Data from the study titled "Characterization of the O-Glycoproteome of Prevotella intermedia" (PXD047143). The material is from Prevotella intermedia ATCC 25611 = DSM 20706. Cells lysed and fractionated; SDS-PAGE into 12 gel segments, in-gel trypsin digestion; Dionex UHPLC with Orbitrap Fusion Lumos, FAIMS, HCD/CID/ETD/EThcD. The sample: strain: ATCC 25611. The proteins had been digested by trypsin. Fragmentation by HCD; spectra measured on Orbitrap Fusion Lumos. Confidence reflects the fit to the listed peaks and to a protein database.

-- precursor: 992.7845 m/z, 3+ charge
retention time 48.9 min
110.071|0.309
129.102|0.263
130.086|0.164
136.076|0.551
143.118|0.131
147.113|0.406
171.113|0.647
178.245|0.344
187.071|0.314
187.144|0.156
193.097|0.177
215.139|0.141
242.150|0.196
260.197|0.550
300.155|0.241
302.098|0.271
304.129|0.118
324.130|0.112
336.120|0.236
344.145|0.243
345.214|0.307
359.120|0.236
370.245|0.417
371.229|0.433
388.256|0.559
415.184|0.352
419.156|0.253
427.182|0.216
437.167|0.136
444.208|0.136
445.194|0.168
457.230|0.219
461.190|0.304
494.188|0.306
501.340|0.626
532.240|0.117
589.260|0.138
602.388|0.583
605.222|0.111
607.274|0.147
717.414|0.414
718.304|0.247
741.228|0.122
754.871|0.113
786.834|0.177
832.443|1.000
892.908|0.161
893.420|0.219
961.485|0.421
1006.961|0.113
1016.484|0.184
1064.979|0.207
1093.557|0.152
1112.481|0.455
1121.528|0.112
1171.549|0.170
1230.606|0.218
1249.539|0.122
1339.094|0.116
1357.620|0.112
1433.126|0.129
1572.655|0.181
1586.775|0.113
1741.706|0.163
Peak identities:
m/z 147.113: y1 +K
m/z 260.197: y2 +L
m/z 388.256: y3 +Q
m/z 501.340: y4 +L
m/z 602.388: y5 +T
m/z 717.414: y6 +D
m/z 832.443: y7 +D
m/z 961.485: y8 +E
m/z 1112.481: y9 +C[Trioxidation]
m/z 1249.539: y10 +H
m/z 718.304: y12++ +DA
m/z 1572.655: y13 +H
m/z 786.834: y13++
m/z 892.908: y15++ +LV
m/z 1006.961: y17++ +DI
m/z 1171.549: y20++ +TID
m/z 1339.094: y23++ +DGY
m/z 171.113: b2 +IG
m/z 300.155: b3 +E
m/z 415.184: b4 +D
m/z 129.102: y1-H2O
m/z 130.086: y1-NH3
m/z 370.245: y3-H2O
m/z 371.229: y3-NH3
m/z 143.118: a2
m/z 187.071: int. GE
m/z 187.144: int. TI-CO
m/z 215.139: int. TI
m/z 242.150: int. LQ
m/z 302.098: int. GED
m/z 324.130: int. HDA
m/z 336.120: int. DGY
m/z 344.145: int. IDD
m/z 359.120: int. GEDG
m/z 437.167: int. DGYT
m/z 445.194: int. TIDD
m/z 457.230: int. IDDI
m/z 461.190: int. HDAH
m/z 110.071: Imm-H
m/z 136.076: Imm-Y
Peptide call: IGEDGYTIDDILVHDAHC[Trioxidation]EDDTLQLK, 0.90
Mods: trioxidation on C18
Share of listed intensity explained: 75%
Cleavages seen: 18 of 25
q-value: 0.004